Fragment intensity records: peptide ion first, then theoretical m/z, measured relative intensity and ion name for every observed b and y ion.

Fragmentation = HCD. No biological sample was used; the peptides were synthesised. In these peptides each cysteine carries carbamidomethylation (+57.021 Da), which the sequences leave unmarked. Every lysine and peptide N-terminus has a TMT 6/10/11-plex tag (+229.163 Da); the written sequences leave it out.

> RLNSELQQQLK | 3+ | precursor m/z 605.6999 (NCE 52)
moz:193.639, rel_int:9, id:b1++
moz:307.203, rel_int:8, id:b3++
moz:350.719, rel_int:5, id:b4++
moz:376.276, rel_int:100, id:y1
moz:386.271, rel_int:17, id:b1
moz:415.240, rel_int:40, id:b5++
moz:471.782, rel_int:7, id:b6++
moz:489.360, rel_int:36, id:y2
moz:499.355, rel_int:8, id:b2
moz:535.811, rel_int:4, id:b7++
moz:613.398, rel_int:5, id:b3
moz:617.418, rel_int:9, id:y3
moz:700.430, rel_int:8, id:b4
moz:745.477, rel_int:3, id:y4
moz:829.473, rel_int:31, id:b5
moz:942.557, rel_int:4, id:b6

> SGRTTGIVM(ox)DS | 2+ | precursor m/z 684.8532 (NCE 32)
moz:106.050, rel_int:3, id:y1
moz:221.077, rel_int:6, id:y2
moz:317.202, rel_int:1, id:b1
moz:366.714, rel_int:3, id:b5++
moz:368.112, rel_int:11, id:y3
moz:395.224, rel_int:3, id:b6++
moz:451.766, rel_int:17, id:b7++
moz:467.181, rel_int:6, id:y4
moz:501.301, rel_int:37, id:b8++
moz:530.325, rel_int:4, id:b3
moz:574.818, rel_int:23, id:b9++
moz:632.332, rel_int:100, id:b10++
moz:738.334, rel_int:1, id:y7
moz:789.442, rel_int:3, id:b6
moz:902.526, rel_int:15, id:b7
moz:1001.594, rel_int:17, id:b8
moz:1052.504, rel_int:3, id:y10

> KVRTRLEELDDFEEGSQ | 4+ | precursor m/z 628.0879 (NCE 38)
moz:147.076, rel_int:36, id:y1
moz:234.108, rel_int:11, id:y2
moz:291.130, rel_int:2, id:y3
moz:447.963, rel_int:3, id:b7+++
moz:490.977, rel_int:5, id:b8+++
moz:528.671, rel_int:2, id:b9+++
moz:550.377, rel_int:1, id:b5++
moz:567.014, rel_int:30, id:b10+++
moz:605.356, rel_int:100, id:b11+++
moz:654.379, rel_int:15, id:b12+++
moz:671.440, rel_int:1, id:b7++
moz:697.393, rel_int:29, id:b13+++
moz:735.961, rel_int:1, id:b8++
moz:740.407, rel_int:10, id:b14+++
moz:759.414, rel_int:8, id:b15+++
moz:788.425, rel_int:2, id:b16+++
moz:850.017, rel_int:4, id:b10++
moz:907.530, rel_int:8, id:b11++
moz:981.065, rel_int:1, id:b12++
moz:1045.586, rel_int:2, id:b13++

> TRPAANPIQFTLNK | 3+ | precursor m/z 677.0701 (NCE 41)
moz:244.163, rel_int:1, id:b2++
moz:328.208, rel_int:3, id:b4++
moz:331.218, rel_int:2, id:b1
moz:363.727, rel_int:5, id:b5++
moz:376.276, rel_int:28, id:y1
moz:420.748, rel_int:60, id:b6++
moz:469.274, rel_int:100, id:b7++
moz:487.319, rel_int:8, id:b2
moz:490.319, rel_int:44, id:y2
moz:525.817, rel_int:22, id:b8++
moz:589.846, rel_int:28, id:b9++
moz:603.403, rel_int:25, id:y3
moz:655.409, rel_int:4, id:b4
moz:663.380, rel_int:4, id:b10++
moz:704.450, rel_int:25, id:y4
moz:713.904, rel_int:1, id:b11++
moz:726.446, rel_int:8, id:b5
moz:840.489, rel_int:52, id:b6
moz:851.519, rel_int:18, id:y5
moz:937.542, rel_int:5, id:b7
moz:979.577, rel_int:9, id:y6
moz:1050.626, rel_int:7, id:b8
moz:1178.684, rel_int:4, id:b9
moz:1189.714, rel_int:1, id:y8

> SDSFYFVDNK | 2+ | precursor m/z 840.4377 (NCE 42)
moz:317.202, rel_int:21, id:b1
moz:376.276, rel_int:27, id:y1
moz:432.229, rel_int:100, id:b2
moz:490.319, rel_int:63, id:y2
moz:519.261, rel_int:68, id:b3
moz:605.346, rel_int:20, id:y3
moz:666.330, rel_int:70, id:b4
moz:704.414, rel_int:11, id:y4
moz:829.393, rel_int:55, id:b5
moz:851.482, rel_int:9, id:y5
moz:976.461, rel_int:21, id:b6
moz:1014.546, rel_int:5, id:y6
moz:1075.530, rel_int:5, id:b7
moz:1161.614, rel_int:1, id:y7
moz:1190.557, rel_int:8, id:b8
moz:1248.646, rel_int:2, id:y8